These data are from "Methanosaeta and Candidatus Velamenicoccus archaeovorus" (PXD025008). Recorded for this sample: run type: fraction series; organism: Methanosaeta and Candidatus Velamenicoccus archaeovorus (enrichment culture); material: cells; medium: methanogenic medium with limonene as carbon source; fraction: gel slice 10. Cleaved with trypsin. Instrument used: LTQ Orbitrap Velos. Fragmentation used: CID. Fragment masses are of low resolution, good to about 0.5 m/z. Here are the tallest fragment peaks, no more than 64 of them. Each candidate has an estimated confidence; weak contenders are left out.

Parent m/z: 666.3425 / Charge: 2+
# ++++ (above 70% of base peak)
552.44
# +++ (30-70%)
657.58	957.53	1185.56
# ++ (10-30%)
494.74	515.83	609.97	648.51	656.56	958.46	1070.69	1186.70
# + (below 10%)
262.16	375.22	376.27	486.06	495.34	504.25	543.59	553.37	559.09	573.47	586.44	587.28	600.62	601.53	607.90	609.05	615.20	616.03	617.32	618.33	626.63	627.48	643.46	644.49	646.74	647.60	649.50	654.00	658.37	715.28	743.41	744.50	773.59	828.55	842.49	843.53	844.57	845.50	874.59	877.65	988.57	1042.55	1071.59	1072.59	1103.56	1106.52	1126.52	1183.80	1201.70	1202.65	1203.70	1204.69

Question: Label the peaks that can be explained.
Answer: 262.16 [y(2) +DK] | 375.22 [y(3) +I] | 504.25 [y(4) +E] | 617.32 [y(5) +I] | 773.59 [y(6) +R] | 874.59 [y(7) +T] | 988.57 [y(8) +N] | 494.74 [y(8)^2+] | 1103.56 [y(9) +D] | 552.44 [y(9)^2+] | 609.97 [y(10)^2+ +D] | 715.28 [b(6)] | 828.55 [b(7) +I] | 957.53 [b(8) +E] | 1070.69 [b(9) +I] | 1185.56 [b(10) +D] | 1042.55 [a(9)] | 657.58 [prec-H2O^2+] | 376.27 [y(3) isotope] | 618.33 [y(5) isotope] | 958.46 [b(8) isotope] | 1071.59 [b(9) isotope] | 1186.70 [b(10) isotope]

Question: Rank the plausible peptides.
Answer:
1. IDDNTRIEIDK: 99%